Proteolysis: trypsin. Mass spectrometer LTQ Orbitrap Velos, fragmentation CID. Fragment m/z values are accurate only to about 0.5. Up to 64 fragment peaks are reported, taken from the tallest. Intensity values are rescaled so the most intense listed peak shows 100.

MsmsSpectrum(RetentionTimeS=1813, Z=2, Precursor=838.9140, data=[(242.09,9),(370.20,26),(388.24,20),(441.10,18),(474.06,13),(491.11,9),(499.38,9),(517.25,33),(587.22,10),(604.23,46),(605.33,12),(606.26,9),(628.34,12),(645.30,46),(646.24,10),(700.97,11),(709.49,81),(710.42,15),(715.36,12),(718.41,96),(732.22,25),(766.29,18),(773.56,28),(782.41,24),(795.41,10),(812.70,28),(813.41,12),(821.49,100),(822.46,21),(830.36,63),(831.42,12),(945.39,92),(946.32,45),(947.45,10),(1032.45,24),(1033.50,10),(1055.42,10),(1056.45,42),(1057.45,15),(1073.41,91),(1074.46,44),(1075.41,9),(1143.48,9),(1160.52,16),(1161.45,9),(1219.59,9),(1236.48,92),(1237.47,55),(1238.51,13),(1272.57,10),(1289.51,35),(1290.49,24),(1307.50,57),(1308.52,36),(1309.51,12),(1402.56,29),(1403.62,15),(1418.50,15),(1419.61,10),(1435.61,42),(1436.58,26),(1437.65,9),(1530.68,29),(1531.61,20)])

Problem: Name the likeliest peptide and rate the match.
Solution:
* IQQAYQDGQQELQK: firm, 99%

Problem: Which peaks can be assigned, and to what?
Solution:
b2	242.09
b3 or y3-H2O	370.20
y3	388.24
b4	441.10
y4	517.25
b5-NH3	587.22
b5	604.23
b5 M+1	605.33
y5-NH3	628.34
y5	645.30
y5 M+1	646.24
b6-NH3	715.36
y12^2	718.41
b6	732.22
y13^2	782.41
y7	830.36
y7 M+1	831.42
y8	945.39
y8 M+1	946.32
b9	1032.45
b9 M+1	1033.50
y9-H2O	1055.42
y9-NH3	1056.45
y9-NH3 M+1	1057.45
y9	1073.41
y9 M+1	1074.46
b10-NH3	1143.48
b10	1160.52
b10 M+1	1161.45
y10	1236.48
y10 M+1	1237.47
b11-NH3	1272.57
b11	1289.51
y11	1307.50
y11 M+1	1308.52
b12	1402.56
b12 M+1	1403.62
y12	1435.61
y12 M+1	1436.58
b13	1530.68
b13 M+1	1531.61

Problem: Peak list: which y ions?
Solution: y3, y4, y5, y7, y8, y9, y10, y11, y12 and y13.